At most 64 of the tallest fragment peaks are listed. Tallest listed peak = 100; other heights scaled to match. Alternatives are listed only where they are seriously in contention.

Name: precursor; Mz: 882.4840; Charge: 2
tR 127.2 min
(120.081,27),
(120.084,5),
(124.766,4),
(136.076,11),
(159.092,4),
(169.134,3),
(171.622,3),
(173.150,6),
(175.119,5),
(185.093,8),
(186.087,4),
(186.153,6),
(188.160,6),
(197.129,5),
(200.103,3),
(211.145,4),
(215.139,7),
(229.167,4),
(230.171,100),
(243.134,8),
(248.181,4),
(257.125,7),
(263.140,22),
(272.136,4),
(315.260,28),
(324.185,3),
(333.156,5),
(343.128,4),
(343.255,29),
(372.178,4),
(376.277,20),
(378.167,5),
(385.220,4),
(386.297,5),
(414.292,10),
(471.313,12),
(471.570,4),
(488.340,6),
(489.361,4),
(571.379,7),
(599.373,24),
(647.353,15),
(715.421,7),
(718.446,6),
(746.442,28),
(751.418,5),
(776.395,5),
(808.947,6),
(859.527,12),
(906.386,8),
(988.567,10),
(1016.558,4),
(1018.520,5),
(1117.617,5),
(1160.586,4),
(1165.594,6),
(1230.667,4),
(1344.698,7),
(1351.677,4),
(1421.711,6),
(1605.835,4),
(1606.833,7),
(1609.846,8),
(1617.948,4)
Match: [+229.1629]-LAGQFLEELRN[+0.9840]PF, very strong, 98%
Modifications: a TMT 6/10/11-plex tag on the N-terminus and deamidation on N11
Monoisotopic mass: 1762.9457 Da
Precursor error: +4.4 ppm
Share of listed intensity explained: 68%
Backbone bonds with an ion: 10 of 12
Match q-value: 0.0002
Organism: Mus musculus
Order taken from the database: L9-R10, P12-F13
Fragment matches:
230.171  intact tag
343.255  b1
315.260  a1
746.442  b5
120.081  immonium F
599.373  b4
263.140  y2
647.353  y5
471.313  b3
859.527  b6
988.567  b7
414.292  b2
243.134  internal-LE
571.379  a4
257.125  internal-AGQ
215.139  internal-LE-CO
718.446  a5
1421.711  y12
1165.594  y9
776.395  y6
333.156  internal-GQF
378.167  y3
751.418  b11^2
386.297  a2
1117.617  b8
1018.520  y8
372.178  internal-LEE
385.220  internal-LRN[+0.9840]
186.087  internal-GQ
272.136  internal-RN[+0.9840]

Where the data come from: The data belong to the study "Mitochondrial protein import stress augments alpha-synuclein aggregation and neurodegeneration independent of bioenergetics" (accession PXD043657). Sampled organism(s): Mus musculus. Recorded for this sample: material: spinal cord, Triton X-100 insoluble fraction; extract: 0.5% Triton X-100 insoluble fraction. Digest: trypsin. These spectra were measured on Orbitrap Fusion Lumos.